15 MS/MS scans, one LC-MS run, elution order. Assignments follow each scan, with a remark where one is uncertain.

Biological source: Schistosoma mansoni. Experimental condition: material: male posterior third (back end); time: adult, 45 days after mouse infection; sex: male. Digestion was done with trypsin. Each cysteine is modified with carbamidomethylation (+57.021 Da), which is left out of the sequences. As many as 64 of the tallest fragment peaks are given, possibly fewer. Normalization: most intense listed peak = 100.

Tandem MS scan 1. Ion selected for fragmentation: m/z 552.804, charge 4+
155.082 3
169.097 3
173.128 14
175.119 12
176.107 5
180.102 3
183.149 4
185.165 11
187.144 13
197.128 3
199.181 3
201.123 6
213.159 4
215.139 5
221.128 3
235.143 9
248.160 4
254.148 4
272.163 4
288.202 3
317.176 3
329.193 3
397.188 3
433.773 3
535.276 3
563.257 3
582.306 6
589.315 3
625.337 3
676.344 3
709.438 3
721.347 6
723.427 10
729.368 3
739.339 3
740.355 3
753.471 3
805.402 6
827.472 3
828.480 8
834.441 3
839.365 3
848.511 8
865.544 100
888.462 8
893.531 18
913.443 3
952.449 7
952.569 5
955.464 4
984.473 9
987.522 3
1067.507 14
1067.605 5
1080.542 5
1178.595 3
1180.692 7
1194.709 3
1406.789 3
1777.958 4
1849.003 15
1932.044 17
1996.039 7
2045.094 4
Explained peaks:
| m/z | ion |
|---|---|
| 175.119 | y1 +R |
| 329.193 | y3 +PG |
| 865.544 | y8 |
| 1406.789 | y13 |
| 1777.958 | y16 +TNR |
| 1849.003 | y17 +A |
| 1996.039 | y18 +M(ox) |
| 213.159 | b2 +VL |
| 848.511 | y8-NH3 |
| 1932.044 | y18-CH4SO |
| 185.165 | a2 |
Sequences that fit: {"VLM(ox)ATNRPDTLDPALVRPGR": "fairly confident, 90%"}

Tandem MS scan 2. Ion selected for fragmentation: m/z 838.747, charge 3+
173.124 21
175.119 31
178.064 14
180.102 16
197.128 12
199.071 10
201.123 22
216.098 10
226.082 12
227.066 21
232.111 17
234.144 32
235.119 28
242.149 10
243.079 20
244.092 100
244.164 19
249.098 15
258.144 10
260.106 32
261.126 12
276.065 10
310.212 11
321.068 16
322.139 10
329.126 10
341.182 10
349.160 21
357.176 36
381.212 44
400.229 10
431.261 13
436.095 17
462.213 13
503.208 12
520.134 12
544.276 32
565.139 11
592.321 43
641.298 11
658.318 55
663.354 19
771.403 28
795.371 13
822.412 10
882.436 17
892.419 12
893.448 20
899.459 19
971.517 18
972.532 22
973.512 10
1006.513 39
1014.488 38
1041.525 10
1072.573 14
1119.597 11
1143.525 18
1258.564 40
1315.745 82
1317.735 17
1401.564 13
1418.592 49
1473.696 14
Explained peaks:
| m/z | ion |
|---|---|
| 244.164 | y2 +PK |
| 592.321 | y5 +PHN |
| 663.354 | y6 +A |
| 893.448 | y8 +TE |
| 1006.513 | y9 +L |
| 1119.597 | y10 +L |
| 1315.745 | y12 +PV |
| 899.459 | y16++ |
| 244.092 | b2 +DQ |
| 357.176 | b3 +L |
| 341.182 | y3-NH3 |
| 226.082 | b2-H2O |
| 227.066 | b2-NH3 |
| 216.098 | a2 |
| 310.212 | int(PVL) |
| 349.160 | int(PHN) |
Sequences that fit: {"DQLM(ox)VNSEEHPVLLTEAPHNPK": "fairly confident, 90%"}
Probably co-isolated: VCCDEDQLNYFSK, charge 2, m/z 839.34; its peaks: y2 234.144, b2 260.106, y3 381.212, y4 544.276, y5 658.318, y6 771.403, y8 1014.488, y9 1143.525, y11 1418.592

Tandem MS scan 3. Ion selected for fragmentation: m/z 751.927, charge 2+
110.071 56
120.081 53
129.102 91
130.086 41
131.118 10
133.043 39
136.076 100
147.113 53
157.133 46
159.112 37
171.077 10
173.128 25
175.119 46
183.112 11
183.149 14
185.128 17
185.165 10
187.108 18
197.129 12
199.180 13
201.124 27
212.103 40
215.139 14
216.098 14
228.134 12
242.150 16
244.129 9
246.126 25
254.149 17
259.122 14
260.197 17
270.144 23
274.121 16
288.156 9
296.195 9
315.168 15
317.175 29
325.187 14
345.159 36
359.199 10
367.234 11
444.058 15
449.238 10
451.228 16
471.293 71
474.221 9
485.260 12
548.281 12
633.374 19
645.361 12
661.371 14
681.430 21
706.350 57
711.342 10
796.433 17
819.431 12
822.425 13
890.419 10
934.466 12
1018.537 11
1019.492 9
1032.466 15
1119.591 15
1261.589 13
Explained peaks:
| m/z | ion |
|---|---|
| 147.113 | y1 +K |
| 260.197 | y2 +I |
| 471.293 | y4 +PN |
| 681.430 | y6 +PI |
| 185.128 | b2 +AI |
| 345.159 | b3 +C |
| 822.425 | b7 |
| 129.102 | y1-H2O |
| 130.086 | y1-NH3 |
| 157.133 | a2 |
| 325.187 | int(IPN) |
| 110.071 | imm(H) |
| 133.043 | imm(C(cam)) |
Sequences that fit: {"AICILNHPIPNIK": "confident, 99%"}

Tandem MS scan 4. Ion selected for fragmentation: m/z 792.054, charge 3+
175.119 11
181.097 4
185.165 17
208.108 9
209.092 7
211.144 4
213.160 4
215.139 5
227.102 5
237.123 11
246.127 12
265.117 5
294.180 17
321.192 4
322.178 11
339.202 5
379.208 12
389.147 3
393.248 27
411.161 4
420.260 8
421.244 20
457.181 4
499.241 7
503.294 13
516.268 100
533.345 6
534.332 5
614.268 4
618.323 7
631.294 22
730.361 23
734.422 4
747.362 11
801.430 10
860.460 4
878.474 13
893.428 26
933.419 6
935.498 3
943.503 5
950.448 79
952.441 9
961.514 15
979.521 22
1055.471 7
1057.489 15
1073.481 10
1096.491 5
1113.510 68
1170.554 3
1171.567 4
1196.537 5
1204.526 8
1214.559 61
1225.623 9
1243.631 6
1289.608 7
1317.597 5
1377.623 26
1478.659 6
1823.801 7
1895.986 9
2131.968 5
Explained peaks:
| m/z | ion |
|---|---|
| 175.119 | y1 +R |
| 379.208 | y3 +GF |
| 516.268 | y4 +H |
| 631.294 | y5 +D |
| 730.361 | y6 +V |
| 893.428 | y7 +Y |
| 950.448 | y8 +G |
| 1113.510 | y9 +Y |
| 1214.559 | y10 +T |
| 1377.623 | y11 +Y |
| 1478.659 | y12 +T |
| 1823.801 | y17 |
| 339.202 | b3 +QPI |
| 499.241 | y4-NH3 |
| 614.268 | y5-NH3 |
| 933.419 | y8-NH3 |
| 1096.491 | y9-NH3 |
| 1196.537 | y10-H2O |
| 208.108 | b2-H2O |
| 209.092 | b2-NH3 |
| 321.192 | b3-H2O |
| 322.178 | b3-NH3 |
| 420.260 | b4-H2O |
| 421.244 | b4-NH3 |
| 533.345 | b5-H2O |
| 534.332 | b5-NH3 |
| 734.422 | b8-H2O |
| 878.474 | b10-H2O |
| 979.521 | b11-H2O |
| 1243.631 | b13-H2O |
| 185.165 | int(IV-CO) |
| 211.144 | int(PI) |
| 213.160 | int(IV) |
| 237.123 | int(TY-CO) |
| 265.117 | int(TY) |
| 457.181 | int(DHGF) |
Sequences that fit: {"QPIVIGGSGSTYTYGYVDHGFR": "confident, 99%"}
Probably co-isolated: ELTQSDRNEMIYFEDSGIAR, charge 3, m/z 792.04; its peaks: y5 503.294, y6 618.323, y7 747.362, y9 1057.489, b9 1073.481, b10 1204.526, y18 2131.968

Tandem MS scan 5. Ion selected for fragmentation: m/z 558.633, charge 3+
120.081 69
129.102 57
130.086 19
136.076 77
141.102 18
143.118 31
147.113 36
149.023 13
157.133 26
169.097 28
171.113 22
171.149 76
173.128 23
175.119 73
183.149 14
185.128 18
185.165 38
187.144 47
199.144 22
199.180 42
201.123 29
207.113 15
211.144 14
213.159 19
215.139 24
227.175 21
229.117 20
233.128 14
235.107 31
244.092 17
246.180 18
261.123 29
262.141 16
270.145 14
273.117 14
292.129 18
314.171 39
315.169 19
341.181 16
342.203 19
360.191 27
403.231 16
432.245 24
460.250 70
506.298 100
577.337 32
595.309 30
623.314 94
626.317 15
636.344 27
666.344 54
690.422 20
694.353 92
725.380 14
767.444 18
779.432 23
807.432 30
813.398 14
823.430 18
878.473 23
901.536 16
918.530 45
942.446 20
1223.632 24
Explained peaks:
| m/z | ion |
|---|---|
| 175.119 | y1 +R |
| 403.231 | y3 +LD |
| 460.250 | y4 +G |
| 623.314 | y5 +Y |
| 694.353 | y6 +A |
| 807.432 | y7 +L |
| 878.473 | y8 +A |
| 213.159 | b2 +VI |
| 725.380 | b7 |
| 273.117 | y2-NH3 |
| 185.165 | a2 |
| 270.145 | int(PTA) |
| 292.129 | int(AYG) |
| 341.181 | int(PTAA) |
| 136.076 | imm(Y) |
Sequences that fit: {"VINEPTAAALAYGLDR": "confident, 99%"}

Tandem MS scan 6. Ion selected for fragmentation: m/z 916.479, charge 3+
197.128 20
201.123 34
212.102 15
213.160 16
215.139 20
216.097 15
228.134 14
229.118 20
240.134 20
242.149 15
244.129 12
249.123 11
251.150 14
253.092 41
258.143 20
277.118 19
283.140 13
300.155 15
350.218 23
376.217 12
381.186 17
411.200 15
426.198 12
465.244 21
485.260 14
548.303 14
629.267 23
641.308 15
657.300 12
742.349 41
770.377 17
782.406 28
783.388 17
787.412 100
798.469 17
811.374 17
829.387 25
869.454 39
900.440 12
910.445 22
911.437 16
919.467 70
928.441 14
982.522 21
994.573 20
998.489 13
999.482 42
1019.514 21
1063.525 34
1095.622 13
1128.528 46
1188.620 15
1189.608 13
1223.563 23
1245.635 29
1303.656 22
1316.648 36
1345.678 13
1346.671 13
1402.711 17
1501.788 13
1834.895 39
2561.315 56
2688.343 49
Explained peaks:
| m/z | ion |
|---|---|
| 376.217 | y3 +TQK |
| 548.303 | y5 +TA |
| 782.406 | y7 +SF |
| 919.467 | y8 +H |
| 213.160 | b2 +VI |
| 350.218 | b3 +H |
| 465.244 | b4 +D |
| 869.454 | b7 +KFE |
| 982.522 | b8 +I |
| 258.143 | y2-NH3 |
| 1303.656 | y12-CH4SO |
Sequences that fit: {"VIHDKFEIVEGLM(ox)TTVHSFTATQK": "fairly confident, 90%"}
Probably co-isolated: AYHEQLSVAEITNACFEPANQMVK, charge 3, m/z 917.44; its peaks: b5 629.267, b6 742.349, y7 787.412, b7 829.387, b9 999.482, y9 1063.525, b10 1128.528

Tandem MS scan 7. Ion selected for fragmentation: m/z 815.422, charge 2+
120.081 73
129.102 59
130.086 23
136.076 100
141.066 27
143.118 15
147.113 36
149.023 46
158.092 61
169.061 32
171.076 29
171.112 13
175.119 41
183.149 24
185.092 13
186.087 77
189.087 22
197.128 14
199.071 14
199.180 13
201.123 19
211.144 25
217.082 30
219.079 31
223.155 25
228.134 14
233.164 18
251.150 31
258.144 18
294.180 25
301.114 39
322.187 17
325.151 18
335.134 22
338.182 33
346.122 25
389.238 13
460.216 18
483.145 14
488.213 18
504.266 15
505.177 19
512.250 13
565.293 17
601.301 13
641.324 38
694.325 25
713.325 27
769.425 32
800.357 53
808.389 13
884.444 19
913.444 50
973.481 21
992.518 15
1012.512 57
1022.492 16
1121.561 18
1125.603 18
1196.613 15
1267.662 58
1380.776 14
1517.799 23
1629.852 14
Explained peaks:
| m/z | ion |
|---|---|
| 147.113 | y1 +K |
| 294.180 | y2 +F |
| 512.250 | y4 +SM |
| 713.325 | y7 +GGS |
| 800.357 | y8 +S |
| 913.444 | y9 +L |
| 1012.512 | y10 +V |
| 1125.603 | y11 +I |
| 171.112 | b2 +GL |
| 129.102 | y1-H2O |
| 130.086 | y1-NH3 |
| 488.213 | b5-NH3 |
| 601.301 | b6-NH3 |
| 143.118 | a2 |
| 258.144 | int(LSG) |
| 335.134 | int(YGN) |
| 120.081 | imm(F) |
| 136.076 | imm(Y) |
Sequences that fit: {"GLYGNIVLSGGSSMFK": "confident, 98%"}

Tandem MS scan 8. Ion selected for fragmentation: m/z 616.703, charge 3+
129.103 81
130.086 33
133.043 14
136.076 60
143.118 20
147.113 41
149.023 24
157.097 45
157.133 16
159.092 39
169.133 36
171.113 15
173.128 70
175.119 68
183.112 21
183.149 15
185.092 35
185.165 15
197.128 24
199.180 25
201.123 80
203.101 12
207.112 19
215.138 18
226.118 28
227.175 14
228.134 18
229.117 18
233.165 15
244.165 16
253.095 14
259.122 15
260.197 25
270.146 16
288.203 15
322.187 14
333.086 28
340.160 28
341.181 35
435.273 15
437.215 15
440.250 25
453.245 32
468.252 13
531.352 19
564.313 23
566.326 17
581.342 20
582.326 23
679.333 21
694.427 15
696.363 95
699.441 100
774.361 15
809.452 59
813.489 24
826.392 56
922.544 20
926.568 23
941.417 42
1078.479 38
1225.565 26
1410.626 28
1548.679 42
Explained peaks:
| m/z | ion |
|---|---|
| 147.113 | y1 +K |
| 260.197 | y2 +L |
| 531.352 | y5 +TAV |
| 699.441 | y7 +PA |
| 813.489 | y8 +N |
| 926.568 | y9 +L |
| 229.117 | b2 +DI |
| 582.326 | b5 +KPQ |
| 696.363 | b6 +N |
| 809.452 | b7 +L |
| 922.544 | b8 +L |
| 129.103 | y1-H2O |
| 130.086 | y1-NH3 |
| 564.313 | b5-H2O |
| 566.326 | b10-H2O++ |
| 201.123 | a2 |
| 270.146 | int(PAT) |
| 340.160 | int(PQN) |
| 341.181 | int(PATA) |
| 440.250 | int(PATAV) |
| 453.245 | int(PQNL) |
Sequences that fit: {"DIKPQNLLLNPATAVLK": "confident, 99%"}
Probably co-isolated: SPVTVCGDVHGQFHDMMELFR, charge 4, m/z 616.28; its peaks: y1 175.119, b2 185.092, y2 322.187, y3 435.273, y6 826.392, y8 1078.479, y11 1410.626

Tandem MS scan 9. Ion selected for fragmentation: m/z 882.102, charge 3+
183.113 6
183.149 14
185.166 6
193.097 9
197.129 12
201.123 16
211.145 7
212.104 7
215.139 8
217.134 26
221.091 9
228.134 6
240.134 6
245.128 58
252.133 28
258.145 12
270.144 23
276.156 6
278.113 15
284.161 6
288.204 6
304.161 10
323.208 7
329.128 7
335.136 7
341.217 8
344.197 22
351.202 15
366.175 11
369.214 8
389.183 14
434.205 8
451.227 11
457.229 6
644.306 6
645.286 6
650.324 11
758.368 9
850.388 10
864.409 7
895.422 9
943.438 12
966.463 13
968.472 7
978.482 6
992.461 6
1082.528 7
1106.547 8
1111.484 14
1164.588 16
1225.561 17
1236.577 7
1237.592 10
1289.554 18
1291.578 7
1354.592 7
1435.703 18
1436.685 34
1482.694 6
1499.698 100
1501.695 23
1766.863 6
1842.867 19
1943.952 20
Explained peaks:
| m/z | ion |
|---|---|
| 276.156 | y2 +EK |
| 650.324 | y5 +NM(ox)I |
| 1289.554 | y11 |
| 645.286 | y11++ |
| 1499.698 | y13 +PI |
| 434.205 | b4 |
| 258.145 | y2-H2O |
| 758.368 | y7-CH4SO |
| 1225.561 | y11-CH4SO |
| 1435.703 | y13-CH4SO |
| 864.409 | y15-H2O++ |
| 252.133 | int(PAT-H2O) |
| 270.144 | int(PAT) |
| 335.136 | int(GYN) |
| 344.197 | int(VPF) |
| 369.214 | int(PATV) |
Sequences that fit: {"VGYNPATVPFVPISGWHGDNM(ox)IEK": "fairly confident, 90%"}

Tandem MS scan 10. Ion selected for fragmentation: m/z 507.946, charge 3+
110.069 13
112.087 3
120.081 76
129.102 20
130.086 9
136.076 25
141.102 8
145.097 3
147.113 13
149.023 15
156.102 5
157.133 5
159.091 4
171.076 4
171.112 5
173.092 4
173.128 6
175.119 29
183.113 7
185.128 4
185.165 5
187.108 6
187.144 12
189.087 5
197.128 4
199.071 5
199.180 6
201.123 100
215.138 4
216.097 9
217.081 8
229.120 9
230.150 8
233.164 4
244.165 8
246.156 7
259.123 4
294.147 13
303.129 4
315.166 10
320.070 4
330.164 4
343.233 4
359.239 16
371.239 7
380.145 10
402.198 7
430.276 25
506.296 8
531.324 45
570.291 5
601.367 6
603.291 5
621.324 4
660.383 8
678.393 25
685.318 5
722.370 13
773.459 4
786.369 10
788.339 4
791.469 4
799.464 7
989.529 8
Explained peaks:
| m/z | ion |
|---|---|
| 175.119 | y1 +R |
| 246.156 | y2 +A |
| 359.239 | y3 +I |
| 430.276 | y4 +A |
| 531.324 | y5 +T |
| 678.393 | y6 +F |
| 791.469 | y7 +L |
| 201.123 | b2 +IS |
| 660.383 | y6-H2O |
| 773.459 | y7-H2O |
| 183.113 | b2-H2O |
| 173.128 | a2 |
| 145.097 | int(TA-CO) |
| 157.133 | int(AI-CO) |
| 171.076 | int(ST-H2O) |
| 173.092 | int(TA) |
| 185.128 | int(AI) |
| 187.108 | int(VS) |
| 189.087 | int(ST) |
| 199.071 | int(SE-H2O) |
| 216.097 | int(TN) |
| 217.081 | int(SE) |
| 303.129 | int(STN) |
| 315.166 | int(TNV) |
| 330.164 | int(SEL) |
| 402.198 | int(STNV) |
| 112.087 | imm(R-NH3) |
| 120.081 | imm(F) |
Sequences that fit: {"ISTNVSELFTAIAR": "confident, 99%"}

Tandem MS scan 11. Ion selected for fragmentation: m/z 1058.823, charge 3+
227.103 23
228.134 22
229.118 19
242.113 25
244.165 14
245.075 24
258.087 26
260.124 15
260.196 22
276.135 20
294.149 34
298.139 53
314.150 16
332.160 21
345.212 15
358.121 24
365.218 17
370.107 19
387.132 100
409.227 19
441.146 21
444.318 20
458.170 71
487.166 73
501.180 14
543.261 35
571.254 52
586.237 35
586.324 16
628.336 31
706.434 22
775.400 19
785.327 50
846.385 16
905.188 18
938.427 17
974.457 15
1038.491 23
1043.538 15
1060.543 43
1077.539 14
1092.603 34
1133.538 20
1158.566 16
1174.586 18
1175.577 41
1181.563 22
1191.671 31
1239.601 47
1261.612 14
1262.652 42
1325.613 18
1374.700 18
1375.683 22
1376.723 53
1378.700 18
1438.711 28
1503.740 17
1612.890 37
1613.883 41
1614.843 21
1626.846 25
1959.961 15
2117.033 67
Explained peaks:
| m/z | ion |
|---|---|
| 294.149 | y2 +M(ox)K |
| 258.087 | b2 +CP |
| 387.132 | b3 +E |
| 458.170 | b4 +A |
| 571.254 | b5 +L |
| 846.385 | b7 +FQ |
| 1503.740 | y14-CH4SO |
| 543.261 | a5 |
Sequences that fit: {"CPEALFQPSFLGMEASGIHETTYNSIM(ox)K": "tentative, 55%", "another sequence or form": "tentative, 45%"}

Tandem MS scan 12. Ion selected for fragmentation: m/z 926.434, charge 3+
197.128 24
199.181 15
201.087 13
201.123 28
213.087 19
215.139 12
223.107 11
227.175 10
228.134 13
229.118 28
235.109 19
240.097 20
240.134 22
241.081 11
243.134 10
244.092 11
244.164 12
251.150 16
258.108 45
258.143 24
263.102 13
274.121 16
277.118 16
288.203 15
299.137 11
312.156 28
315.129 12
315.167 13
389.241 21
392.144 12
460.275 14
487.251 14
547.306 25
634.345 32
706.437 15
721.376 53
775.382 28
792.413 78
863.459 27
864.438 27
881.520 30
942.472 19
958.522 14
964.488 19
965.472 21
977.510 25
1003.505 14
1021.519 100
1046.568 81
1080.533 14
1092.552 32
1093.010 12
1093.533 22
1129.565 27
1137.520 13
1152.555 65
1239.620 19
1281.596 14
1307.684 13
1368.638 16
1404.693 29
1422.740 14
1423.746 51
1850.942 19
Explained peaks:
| m/z | ion |
|---|---|
| 389.241 | y3 +LEK |
| 460.275 | y4 +A |
| 547.306 | y5 +S |
| 634.345 | y6 +S |
| 721.376 | y7 +S |
| 792.413 | y8 +A |
| 863.459 | y9 +A |
| 964.488 | y10 +T |
| 1021.519 | y11 +G |
| 1152.555 | y12 +M |
| 1281.596 | y13 +E |
| 258.143 | b2 +EK |
| 864.438 | b7 |
| 977.510 | b8 +L |
| 1092.552 | b9 +D |
| 1239.620 | b10 +F |
| 1368.638 | b11 +E |
| 1003.505 | y11-H2O |
| 240.134 | b2-H2O |
| 775.382 | b6-H2O |
| 201.123 | int(LD-CO) |
| 215.139 | int(LE-CO) |
| 229.118 | int(LD) |
| 235.109 | int(DF-CO) |
| 240.097 | int(EQ-H2O) |
| 243.134 | int(LE) |
| 258.108 | int(EQ) |
| 263.102 | int(DF) |
| 274.121 | int(LC) |
| 277.118 | int(FE) |
| 392.144 | int(DFE) |
Sequences that fit: {"EKLCYVALDFEQEMGTAASSSALEK": "confident, 99%"}

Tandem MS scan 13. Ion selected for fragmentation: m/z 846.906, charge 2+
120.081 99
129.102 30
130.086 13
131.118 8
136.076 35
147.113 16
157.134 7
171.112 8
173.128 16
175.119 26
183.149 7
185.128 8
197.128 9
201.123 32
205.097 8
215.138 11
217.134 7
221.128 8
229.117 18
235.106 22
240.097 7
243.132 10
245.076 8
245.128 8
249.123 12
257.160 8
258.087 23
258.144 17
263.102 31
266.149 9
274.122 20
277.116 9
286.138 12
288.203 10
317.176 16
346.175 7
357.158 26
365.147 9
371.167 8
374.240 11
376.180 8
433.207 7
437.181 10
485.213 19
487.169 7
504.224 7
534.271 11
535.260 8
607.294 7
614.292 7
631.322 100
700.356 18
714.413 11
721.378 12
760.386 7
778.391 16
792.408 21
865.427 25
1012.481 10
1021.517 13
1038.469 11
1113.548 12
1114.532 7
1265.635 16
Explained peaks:
| m/z | ion |
|---|---|
| 147.113 | y1 +K |
| 374.240 | y3 +VQ |
| 534.271 | y4 +C |
| 631.322 | y5 +P |
| 778.391 | y6 +F |
| 865.427 | y7 +S |
| 1012.481 | y8 +F |
| 1113.548 | y9 +T |
| 263.102 | b2 +FD |
| 433.207 | b4 +LG |
| 129.102 | y1-H2O |
| 130.086 | y1-NH3 |
| 257.160 | y2-H2O |
| 258.144 | y2-NH3 |
| 614.292 | y5-NH3 |
| 235.106 | a2 |
| 286.138 | int(DLG) |
| 357.158 | int(PCV) |
| 504.224 | int(FPCV) |
| 120.081 | imm(F) |
Sequences that fit: {"FDLGFTFSFPCVQK": "confident, 99%"}

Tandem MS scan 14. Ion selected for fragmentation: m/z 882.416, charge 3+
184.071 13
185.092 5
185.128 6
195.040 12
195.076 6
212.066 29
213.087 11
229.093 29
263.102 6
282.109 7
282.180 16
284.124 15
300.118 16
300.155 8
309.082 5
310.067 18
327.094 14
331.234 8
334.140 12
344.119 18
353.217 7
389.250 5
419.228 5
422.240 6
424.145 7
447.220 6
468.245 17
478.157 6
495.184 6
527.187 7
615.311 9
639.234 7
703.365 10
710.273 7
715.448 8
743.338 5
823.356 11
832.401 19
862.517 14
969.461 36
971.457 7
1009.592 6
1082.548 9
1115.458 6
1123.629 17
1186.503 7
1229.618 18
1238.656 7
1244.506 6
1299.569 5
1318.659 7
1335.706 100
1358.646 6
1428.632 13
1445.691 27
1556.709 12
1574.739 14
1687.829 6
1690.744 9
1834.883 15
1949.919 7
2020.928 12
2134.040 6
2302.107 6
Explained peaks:
| m/z | ion |
|---|---|
| 331.234 | y3 +AIK |
| 703.365 | y6 +QED |
| 832.401 | y7 +E |
| 969.461 | y8 +H |
| 1082.548 | y9 +L |
| 1229.618 | y10 +F |
| 615.311 | y10++ |
| 1358.646 | y11 +E |
| 1445.691 | y12 +S |
| 1574.739 | y13 +E |
| 1687.829 | y14 +I |
| 1834.883 | y15 +F |
| 1949.919 | y16 +D |
| 2020.928 | y17 +A |
| 2134.040 | y18 +L |
| 2302.107 | y20 +PA |
| 229.093 | b2 +NN |
| 344.119 | b3 +D |
| 1556.709 | y13-H2O |
| 212.066 | b2-NH3 |
| 327.094 | b3-NH3 |
| 424.145 | b4-NH3 |
| 495.184 | b5-NH3 |
| 185.092 | int(DP-CO) |
| 185.128 | int(AL) |
| 213.087 | int(DP) |
| 263.102 | int(DF) |
| 282.180 | int(PAL) |
| 284.124 | int(DPA) |
| 300.155 | int(LAD) |
| 334.140 | int(ADF) |
| 353.217 | int(PALA) |
| 447.220 | int(LADF) |
| 468.245 | int(PALAD) |
Sequences that fit: {"NNDPALADFIESEFLHEQEDAIK": "confident, 99%"}

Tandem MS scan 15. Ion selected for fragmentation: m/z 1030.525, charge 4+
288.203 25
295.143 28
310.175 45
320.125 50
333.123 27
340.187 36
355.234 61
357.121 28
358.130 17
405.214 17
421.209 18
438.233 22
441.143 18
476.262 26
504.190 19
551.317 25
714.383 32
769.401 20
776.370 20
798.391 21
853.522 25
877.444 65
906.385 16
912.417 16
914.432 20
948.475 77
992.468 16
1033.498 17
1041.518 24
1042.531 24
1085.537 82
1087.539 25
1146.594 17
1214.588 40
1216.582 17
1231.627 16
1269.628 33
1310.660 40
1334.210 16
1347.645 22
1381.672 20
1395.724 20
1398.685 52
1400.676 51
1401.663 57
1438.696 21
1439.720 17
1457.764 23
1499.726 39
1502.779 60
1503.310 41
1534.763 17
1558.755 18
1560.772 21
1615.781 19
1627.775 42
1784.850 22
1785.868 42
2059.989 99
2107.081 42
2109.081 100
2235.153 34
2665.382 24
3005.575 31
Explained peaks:
| m/z | ion |
|---|---|
| 310.175 | y2 +YK |
| 438.233 | y3 +Q |
| 551.317 | y4 +L |
| 714.383 | y5 +Y |
| 877.444 | y6 +Y |
| 948.475 | y7 +A |
| 1085.537 | y8 +H |
| 1214.588 | y9 +E |
| 1400.676 | y10 +W |
| 1499.726 | y11 +V |
| 1784.850 | y14 +GID |
| 2665.382 | y23 |
| 1502.779 | y26++ +PLE |
| 355.234 | b3 +LQI |
| 2109.081 | b20 |
| 421.209 | y3-NH3 |
| 333.123 | int(ATC) |
| 340.187 | int(PLE) |
| 405.214 | int(YLQ) |
| 1785.868 | y14 iso1 |
Sequences that fit: {"LQIATCANQDPLEGTTGLKPLLGIDVWEHAYYLQYK": "fairly confident, 90%"}